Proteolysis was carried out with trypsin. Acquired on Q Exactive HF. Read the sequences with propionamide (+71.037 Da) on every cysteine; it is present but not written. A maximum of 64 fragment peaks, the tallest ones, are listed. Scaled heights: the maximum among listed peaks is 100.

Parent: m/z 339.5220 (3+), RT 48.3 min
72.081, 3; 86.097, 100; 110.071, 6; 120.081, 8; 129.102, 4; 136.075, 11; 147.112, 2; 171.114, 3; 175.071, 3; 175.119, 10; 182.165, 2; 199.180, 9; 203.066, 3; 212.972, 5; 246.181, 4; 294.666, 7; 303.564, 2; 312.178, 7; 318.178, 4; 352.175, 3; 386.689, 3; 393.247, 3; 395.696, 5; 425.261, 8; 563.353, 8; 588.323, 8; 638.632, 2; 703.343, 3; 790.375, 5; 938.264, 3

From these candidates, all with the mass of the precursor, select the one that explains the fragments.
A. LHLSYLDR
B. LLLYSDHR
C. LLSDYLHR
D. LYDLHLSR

C.

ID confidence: 0.99
Assignments:
175.119 y1
312.178 y2
425.261 y3
588.323 y4
294.666 y4 2+
703.343 y5
352.175 y5 2+
790.375 y6
395.696 y6 2+
386.689 y6-H2O 2+
199.180 a2
175.071 SD-CO internal
203.066 SD internal
86.097 imm. L/I
110.071 imm. H
136.075 imm. Y